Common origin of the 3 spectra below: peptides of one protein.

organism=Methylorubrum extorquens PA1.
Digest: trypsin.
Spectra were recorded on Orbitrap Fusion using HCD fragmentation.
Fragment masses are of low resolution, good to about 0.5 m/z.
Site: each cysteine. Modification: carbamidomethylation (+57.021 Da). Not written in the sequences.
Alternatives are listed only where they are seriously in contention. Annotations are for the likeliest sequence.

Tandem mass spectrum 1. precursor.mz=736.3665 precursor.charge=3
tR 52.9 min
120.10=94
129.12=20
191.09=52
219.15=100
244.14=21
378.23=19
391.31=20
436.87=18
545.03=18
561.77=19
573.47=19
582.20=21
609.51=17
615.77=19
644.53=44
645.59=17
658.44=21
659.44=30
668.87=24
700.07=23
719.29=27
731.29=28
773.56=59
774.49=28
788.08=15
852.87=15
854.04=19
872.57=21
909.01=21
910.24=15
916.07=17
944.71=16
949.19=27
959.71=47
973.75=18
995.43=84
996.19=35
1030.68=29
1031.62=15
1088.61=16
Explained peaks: 219.15 b2+, 120.10 immonium F, 995.43 y18++, 773.56 y7+, 191.09 a2+, 959.71 y17++, 644.53 y6+, 659.44 b12-H2O++, 1030.68 y19++, 774.49 y7+ M+1, 872.57 y8+, 909.01 y16++, 391.31 b4+, 573.47 y5+, 436.87 y8++, 545.03 y10++, 973.75 y9+, 645.59 y6+ M+1, 1088.61 y10+, 788.08 y14++, 852.87 y15++
Top candidate: FAATLEKVCVDTVEAGHMTK, 99%

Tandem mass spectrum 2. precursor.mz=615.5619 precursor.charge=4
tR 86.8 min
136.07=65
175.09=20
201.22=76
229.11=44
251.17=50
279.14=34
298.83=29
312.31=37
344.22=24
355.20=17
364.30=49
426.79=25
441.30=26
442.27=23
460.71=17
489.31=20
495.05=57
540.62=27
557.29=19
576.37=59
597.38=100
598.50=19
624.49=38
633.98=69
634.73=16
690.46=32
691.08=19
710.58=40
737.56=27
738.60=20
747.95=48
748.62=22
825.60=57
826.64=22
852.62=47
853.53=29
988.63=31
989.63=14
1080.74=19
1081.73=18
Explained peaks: 597.38 y5+ or b10++, 633.98 y10++, 136.07 immonium Y, 576.37 y9++, 825.60 y7+, 495.05 y8++, 364.30 b3+, 747.95 y12++, 852.62 b7+, 710.58 y6+, 624.49 b5+, 312.31 y2+, 690.46 y11++, 988.63 y8+, 853.53 b7+ M+1, 737.56 b6+, 441.30 y3+, 426.79 b7++, 826.64 y7+ M+1, 1080.74 b9+, 460.71 y11+++, 989.63 y8+ M+1
Top candidate: LIHPYLDLDLDYYDLGVEHR, 99%

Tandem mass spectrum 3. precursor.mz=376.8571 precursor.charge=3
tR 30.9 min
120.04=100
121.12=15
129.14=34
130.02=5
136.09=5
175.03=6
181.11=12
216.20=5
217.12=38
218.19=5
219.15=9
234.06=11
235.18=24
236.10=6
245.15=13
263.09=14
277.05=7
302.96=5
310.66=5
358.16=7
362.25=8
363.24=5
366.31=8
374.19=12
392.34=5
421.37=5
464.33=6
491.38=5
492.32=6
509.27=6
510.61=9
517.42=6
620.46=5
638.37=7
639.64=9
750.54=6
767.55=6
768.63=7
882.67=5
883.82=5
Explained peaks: 120.04 immonium F, 217.12 y2-NH3+, 129.14 y1-H2O+, 234.06 y2+, 219.15 a2+, 362.25 y3+ or b3+, 638.37 y5+, 509.27 y4+, 216.20 y2-H2O+
Top candidate: VFDEEFKSK, 99%

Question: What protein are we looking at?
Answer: Isocitrate dehydrogenase [NADP] (icd, A0A1S1P833).

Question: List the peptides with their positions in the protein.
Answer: LIHPYLDLDLDYYDLGVEHR (30-49), VFDEEFKSK (228-236), FAATLEKVCVDTVEAGHMTK (353-372).

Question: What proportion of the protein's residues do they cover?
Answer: A total of 49 of 404 residues (12%).